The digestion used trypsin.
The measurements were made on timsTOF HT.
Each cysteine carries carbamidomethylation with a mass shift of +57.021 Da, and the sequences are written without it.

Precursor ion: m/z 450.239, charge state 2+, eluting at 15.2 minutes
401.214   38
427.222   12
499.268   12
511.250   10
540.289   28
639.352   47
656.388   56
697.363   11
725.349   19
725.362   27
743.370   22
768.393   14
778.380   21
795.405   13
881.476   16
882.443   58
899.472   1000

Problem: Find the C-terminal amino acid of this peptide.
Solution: Arginine (R).

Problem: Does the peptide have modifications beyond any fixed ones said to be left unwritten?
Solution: No, there is none to report.

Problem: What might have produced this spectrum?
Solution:
1) NEVRPER: secure

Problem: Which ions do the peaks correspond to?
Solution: 401.214 -> y3, 499.268 -> b4, 540.289 -> y4-NH3, 639.352 -> y5-NH3, 656.388 -> y5, 697.363 -> a6, 725.362 -> b6, 768.393 -> y6-NH3, 899.472 -> p